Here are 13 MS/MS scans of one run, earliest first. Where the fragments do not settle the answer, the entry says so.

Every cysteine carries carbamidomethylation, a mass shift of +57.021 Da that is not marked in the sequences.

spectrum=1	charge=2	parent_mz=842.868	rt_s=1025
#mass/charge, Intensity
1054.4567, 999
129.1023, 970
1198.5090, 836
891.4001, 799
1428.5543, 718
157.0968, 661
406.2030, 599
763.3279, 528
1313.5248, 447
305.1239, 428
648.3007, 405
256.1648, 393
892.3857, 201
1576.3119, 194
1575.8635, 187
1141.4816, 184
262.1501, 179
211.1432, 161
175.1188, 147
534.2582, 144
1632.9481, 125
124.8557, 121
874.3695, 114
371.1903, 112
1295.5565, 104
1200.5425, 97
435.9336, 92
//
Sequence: unknown
Observed mass: 1683.721 Da

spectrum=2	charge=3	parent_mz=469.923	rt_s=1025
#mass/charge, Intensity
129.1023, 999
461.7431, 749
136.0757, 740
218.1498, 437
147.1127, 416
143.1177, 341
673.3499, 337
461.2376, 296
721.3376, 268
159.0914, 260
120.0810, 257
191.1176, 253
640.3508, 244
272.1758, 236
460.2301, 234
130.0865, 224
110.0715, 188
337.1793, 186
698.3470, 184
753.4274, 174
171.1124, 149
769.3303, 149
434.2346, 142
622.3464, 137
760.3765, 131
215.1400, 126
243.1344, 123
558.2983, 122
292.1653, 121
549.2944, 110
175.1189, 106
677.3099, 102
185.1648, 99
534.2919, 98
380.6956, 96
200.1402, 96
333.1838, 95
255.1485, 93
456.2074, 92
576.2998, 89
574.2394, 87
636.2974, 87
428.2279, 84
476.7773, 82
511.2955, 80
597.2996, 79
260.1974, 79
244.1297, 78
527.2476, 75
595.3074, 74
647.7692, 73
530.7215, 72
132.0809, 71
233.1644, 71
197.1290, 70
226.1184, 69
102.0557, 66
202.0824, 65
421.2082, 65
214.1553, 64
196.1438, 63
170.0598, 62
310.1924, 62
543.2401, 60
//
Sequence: no reliable match
Observed mass: 1406.747 Da

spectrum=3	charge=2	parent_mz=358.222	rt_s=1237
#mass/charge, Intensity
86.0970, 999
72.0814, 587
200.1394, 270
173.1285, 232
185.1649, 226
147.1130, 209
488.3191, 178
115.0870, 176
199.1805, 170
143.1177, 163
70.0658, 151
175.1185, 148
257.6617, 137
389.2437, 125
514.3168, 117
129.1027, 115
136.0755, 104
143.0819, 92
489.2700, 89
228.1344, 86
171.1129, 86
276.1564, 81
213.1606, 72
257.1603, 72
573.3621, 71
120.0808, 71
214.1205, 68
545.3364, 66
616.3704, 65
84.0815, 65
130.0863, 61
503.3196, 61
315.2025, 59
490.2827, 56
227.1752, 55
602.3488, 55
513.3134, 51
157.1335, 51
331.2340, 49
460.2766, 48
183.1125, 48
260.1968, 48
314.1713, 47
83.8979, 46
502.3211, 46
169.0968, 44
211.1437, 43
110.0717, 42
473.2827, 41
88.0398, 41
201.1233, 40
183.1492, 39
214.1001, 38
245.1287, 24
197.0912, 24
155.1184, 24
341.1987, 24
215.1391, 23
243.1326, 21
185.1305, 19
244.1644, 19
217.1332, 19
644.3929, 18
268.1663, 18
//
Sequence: AALEALK [0.75] / AVGVEIK [0.15]
Observed mass: 714.429 Da
Ion assignments (first sequence): imm K-NH3 = 84.0815 | imm L/I = 86.0970 | a2 = 115.0870 | y1-H2O = 129.1027 | y1-NH3 = 130.0863 | b2 = 143.0819 | y1 = 147.1130 | y2 = 260.1968 | internal ALE = 314.1713 | y3 = 331.2340 | y4 = 460.2766 | y5 = 573.3621 | y6 = 644.3929

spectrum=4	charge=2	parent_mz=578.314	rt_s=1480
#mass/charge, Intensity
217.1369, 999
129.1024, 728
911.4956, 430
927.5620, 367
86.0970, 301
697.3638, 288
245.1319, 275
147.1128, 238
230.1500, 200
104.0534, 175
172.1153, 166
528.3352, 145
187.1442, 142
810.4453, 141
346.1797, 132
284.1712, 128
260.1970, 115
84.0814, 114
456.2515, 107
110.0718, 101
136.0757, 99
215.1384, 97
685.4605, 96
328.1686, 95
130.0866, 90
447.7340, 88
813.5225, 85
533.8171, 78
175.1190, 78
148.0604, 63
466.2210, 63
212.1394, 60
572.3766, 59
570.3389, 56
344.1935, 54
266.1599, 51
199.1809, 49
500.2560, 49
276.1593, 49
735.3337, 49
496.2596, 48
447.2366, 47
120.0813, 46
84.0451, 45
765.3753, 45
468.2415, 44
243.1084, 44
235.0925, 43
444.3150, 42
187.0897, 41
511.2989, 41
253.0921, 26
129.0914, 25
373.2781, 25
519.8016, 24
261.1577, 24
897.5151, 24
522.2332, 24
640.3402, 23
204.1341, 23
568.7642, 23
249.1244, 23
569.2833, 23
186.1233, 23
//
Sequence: no confident match
Observed mass: 1154.613 Da
Part of the spectrum fits: TKNQIQALLK, 2+, precursor 578.86. Ions: y1 = 147.1128 | b2 = 230.1500 | y2 = 260.1970 | b3 = 344.1935 | y3 = 373.2781 | y4 = 444.3150 | y5 = 572.3766 | y6 = 685.4605 | y7 = 813.5225 | b8 = 897.5151 | y8 = 927.5620

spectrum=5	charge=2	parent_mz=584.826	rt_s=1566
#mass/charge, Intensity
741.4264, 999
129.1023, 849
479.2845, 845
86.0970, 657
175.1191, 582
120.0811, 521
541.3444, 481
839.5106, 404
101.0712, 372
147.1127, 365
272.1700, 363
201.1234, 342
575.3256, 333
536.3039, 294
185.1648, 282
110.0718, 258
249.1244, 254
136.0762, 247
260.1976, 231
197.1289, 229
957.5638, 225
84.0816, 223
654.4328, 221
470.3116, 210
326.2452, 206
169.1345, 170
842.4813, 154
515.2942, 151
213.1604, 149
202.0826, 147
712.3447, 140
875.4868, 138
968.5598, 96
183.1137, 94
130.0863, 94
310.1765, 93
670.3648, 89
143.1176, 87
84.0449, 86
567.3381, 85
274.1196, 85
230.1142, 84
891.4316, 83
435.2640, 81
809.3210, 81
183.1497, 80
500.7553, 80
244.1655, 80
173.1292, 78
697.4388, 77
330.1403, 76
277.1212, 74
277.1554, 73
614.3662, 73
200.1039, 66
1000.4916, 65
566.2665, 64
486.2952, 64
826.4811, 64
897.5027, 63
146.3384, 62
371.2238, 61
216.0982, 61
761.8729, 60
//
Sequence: NSQGQIGLVPR [0.80] / anything else [0.20]
Observed mass: 1167.637 Da
Ion assignments: imm Q-NH3 = 84.0449 | imm L/I = 86.0970 | imm Q = 101.0712 | y1 = 175.1191 | b2 = 202.0826 | y2 = 272.1700 | b3 = 330.1403 | y5 = 541.3444 | y6 = 654.4328 | y8 = 839.5106

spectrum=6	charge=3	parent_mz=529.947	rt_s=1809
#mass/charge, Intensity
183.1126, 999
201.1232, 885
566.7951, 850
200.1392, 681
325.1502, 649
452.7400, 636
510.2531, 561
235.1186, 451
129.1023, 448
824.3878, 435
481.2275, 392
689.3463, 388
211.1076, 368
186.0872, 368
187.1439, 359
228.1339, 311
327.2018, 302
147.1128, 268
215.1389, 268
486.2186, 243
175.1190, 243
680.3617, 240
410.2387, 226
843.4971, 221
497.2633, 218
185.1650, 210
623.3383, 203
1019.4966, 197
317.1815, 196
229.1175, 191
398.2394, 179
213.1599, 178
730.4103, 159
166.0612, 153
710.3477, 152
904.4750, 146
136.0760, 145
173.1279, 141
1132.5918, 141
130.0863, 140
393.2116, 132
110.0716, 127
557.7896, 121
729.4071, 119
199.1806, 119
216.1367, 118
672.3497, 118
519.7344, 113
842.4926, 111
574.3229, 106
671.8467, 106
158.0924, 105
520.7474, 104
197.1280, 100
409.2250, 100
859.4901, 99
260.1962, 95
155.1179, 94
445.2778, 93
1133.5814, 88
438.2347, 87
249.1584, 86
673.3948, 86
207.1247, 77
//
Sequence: NLIDVESKEERQK [0.80] / anything else [0.20]
Observed mass: 1586.819 Da
Ion assignments: y1-H2O = 129.1023 | y1-NH3 = 130.0863 | y1 = 147.1128 | a2 = 200.1392 | b2-NH3 = 211.1076 | y3++ = 216.1367 | b2 = 228.1339 | y6++ = 409.2250 | b4-H2O = 438.2347 | y7++ = 452.7400 | y9-H2O++ = 557.7896 | y9++ = 566.7951 | y11-H2O++ = 671.8467 | y11-NH3++ = 672.3497 | y5 = 689.3463 | y7 = 904.4750 | y9 = 1132.5918

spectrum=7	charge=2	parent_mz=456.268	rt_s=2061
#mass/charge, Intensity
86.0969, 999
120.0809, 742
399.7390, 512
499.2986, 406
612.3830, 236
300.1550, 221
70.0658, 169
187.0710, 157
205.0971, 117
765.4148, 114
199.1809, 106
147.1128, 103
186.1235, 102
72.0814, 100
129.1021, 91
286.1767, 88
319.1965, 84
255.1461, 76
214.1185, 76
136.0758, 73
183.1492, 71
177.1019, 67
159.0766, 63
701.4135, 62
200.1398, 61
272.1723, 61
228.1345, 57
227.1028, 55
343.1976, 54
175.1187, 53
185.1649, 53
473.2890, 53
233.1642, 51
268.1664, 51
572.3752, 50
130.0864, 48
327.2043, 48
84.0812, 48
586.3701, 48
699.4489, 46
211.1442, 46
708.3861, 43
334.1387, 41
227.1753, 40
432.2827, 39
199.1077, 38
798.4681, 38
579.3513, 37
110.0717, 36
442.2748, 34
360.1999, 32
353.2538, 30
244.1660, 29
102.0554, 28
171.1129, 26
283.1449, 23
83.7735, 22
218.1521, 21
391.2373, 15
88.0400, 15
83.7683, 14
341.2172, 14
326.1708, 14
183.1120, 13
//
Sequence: no confident match
Observed mass: 910.521 Da
Part of the spectrum fits: FGEFITAK, 2+, precursor 456.74. Ions: y1 = 147.1128 | b2 = 205.0971 | y2 = 218.1521 | y3 = 319.1965 | b3 = 334.1387 | y4 = 432.2827 | y5 = 579.3513 | y7 = 765.4148

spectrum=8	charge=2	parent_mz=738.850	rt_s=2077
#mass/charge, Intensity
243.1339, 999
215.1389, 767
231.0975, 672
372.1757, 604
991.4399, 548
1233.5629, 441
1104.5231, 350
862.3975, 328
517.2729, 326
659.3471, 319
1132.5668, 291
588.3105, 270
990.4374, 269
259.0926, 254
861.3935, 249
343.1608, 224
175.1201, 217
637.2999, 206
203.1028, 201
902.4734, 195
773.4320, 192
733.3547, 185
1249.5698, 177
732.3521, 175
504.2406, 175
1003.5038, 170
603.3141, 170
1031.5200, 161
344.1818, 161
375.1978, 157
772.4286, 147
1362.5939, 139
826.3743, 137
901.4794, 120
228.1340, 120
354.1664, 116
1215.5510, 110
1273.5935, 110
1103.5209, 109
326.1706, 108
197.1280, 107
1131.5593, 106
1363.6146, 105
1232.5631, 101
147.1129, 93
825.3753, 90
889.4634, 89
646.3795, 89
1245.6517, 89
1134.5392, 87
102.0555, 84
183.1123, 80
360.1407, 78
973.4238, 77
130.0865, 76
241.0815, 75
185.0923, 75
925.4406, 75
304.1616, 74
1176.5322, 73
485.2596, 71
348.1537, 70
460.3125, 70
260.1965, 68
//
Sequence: INDMNDQADSLIK [0.90]
Molecular formula: C60H101N17O24S
Observed mass: 1475.685 Da
Ion assignments: y1-NH3 = 130.0865 | y1 = 147.1129 | b2 = 228.1340 | y2 = 260.1965 | b3 = 343.1608 | y4 = 460.3125 | y6 = 646.3795 | y8 = 889.4634 | y9 = 1003.5038 | y10 = 1134.5392 | y11 = 1249.5698 | y12 = 1363.6146
Probably co-isolated: TEITEELAAPTGSR, 2+, precursor 737.88. Ions: y1 = 175.1201 | b2 = 231.0975 | b3 = 344.1818 | y5 = 517.2729 | y6 = 588.3105 | y7 = 659.3471 | y8 = 772.4286 | y11 = 1131.5593

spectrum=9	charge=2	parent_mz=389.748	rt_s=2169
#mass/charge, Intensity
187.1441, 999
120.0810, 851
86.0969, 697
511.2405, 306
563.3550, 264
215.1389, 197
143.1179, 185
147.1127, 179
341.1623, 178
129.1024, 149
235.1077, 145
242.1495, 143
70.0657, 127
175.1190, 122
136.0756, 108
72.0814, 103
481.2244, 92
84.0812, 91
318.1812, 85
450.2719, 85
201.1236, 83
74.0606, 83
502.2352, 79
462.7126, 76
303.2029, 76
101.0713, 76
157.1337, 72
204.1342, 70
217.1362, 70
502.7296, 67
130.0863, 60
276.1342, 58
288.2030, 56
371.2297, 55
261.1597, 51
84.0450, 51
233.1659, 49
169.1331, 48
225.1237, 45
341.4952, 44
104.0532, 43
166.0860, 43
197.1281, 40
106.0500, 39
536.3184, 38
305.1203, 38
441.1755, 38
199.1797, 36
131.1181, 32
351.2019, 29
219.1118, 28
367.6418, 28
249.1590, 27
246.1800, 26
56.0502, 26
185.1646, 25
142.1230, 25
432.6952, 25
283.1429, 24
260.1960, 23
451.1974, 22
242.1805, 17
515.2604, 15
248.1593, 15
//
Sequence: not identified
Observed mass: 777.481 Da

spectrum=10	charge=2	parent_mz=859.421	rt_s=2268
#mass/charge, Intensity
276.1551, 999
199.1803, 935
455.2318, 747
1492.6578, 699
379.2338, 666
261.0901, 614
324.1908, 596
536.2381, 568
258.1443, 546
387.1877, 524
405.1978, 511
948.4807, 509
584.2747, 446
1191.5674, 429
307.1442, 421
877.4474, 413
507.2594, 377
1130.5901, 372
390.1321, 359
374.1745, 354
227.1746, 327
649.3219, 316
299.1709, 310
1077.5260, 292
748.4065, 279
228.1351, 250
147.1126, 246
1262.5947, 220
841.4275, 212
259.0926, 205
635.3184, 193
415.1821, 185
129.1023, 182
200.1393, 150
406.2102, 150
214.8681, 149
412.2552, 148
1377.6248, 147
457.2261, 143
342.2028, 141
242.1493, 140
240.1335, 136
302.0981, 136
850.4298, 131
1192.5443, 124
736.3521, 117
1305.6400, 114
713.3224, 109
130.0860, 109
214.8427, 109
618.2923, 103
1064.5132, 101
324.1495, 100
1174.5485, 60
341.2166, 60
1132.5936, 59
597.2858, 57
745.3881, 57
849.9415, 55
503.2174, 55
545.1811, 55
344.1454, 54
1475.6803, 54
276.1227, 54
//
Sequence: no confident match
Observed mass: 1716.827 Da

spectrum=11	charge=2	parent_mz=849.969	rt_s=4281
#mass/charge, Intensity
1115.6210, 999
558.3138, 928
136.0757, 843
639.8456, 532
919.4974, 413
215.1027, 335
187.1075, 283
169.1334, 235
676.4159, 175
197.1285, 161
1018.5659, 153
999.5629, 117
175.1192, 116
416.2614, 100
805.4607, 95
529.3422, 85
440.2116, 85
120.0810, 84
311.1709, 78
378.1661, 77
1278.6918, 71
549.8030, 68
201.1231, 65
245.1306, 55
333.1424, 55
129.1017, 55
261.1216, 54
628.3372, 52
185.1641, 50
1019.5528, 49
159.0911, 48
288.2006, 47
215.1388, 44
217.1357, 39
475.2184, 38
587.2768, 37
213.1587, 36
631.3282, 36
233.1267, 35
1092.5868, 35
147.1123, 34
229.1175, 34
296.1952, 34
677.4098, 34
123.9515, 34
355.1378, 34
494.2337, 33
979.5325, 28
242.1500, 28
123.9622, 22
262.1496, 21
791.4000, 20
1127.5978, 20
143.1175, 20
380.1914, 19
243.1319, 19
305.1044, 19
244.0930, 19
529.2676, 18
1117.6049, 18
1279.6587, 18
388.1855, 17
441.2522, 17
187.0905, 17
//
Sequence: no confident match
Observed mass: 1697.923 Da

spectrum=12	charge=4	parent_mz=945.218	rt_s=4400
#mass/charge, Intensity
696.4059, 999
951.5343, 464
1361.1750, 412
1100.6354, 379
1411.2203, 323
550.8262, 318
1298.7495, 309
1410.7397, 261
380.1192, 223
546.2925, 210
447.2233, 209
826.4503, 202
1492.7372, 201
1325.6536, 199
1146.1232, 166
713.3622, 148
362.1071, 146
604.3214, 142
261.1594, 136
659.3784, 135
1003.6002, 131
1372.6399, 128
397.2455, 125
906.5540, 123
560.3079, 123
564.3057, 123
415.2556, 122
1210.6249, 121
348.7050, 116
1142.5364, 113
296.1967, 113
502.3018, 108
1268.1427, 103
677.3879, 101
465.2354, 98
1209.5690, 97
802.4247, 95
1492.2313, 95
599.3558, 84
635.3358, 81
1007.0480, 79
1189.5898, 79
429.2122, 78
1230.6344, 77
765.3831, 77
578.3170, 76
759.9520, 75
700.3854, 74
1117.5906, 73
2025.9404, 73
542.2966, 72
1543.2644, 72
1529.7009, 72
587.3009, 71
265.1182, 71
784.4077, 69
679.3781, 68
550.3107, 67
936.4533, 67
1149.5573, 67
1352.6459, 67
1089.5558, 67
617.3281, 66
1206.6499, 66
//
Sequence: unknown
Observed mass: 3776.843 Da

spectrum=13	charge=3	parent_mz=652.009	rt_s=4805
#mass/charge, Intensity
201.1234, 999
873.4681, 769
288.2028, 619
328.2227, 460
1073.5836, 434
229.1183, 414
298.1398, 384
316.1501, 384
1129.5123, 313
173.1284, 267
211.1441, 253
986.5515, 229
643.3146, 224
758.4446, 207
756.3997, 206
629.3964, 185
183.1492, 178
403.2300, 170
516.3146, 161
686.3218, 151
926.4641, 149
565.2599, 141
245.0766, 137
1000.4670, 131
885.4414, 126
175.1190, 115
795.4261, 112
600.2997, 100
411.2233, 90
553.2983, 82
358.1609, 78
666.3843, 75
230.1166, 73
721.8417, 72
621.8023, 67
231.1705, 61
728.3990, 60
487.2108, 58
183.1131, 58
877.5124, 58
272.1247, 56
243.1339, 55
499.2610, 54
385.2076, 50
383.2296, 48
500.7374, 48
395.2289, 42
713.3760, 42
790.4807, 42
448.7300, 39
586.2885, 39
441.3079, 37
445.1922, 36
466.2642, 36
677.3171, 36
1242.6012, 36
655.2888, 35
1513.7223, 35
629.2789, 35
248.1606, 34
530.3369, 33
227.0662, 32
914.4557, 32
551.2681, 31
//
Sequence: no reliable match
Observed mass: 1953.005 Da

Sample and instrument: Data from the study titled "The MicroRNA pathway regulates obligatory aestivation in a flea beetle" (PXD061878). The origin of the sample is Psylliodes chrysocephalus. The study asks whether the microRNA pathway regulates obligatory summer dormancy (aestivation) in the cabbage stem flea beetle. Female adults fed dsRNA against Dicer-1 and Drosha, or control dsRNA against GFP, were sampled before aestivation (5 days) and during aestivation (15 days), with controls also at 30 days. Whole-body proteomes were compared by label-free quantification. Conditions of this sample: material: whole body, adult females (pool of 4). The digest was prepared with trypsin. Fragmentation was carried out by HCD, with Q Exactive as the instrument.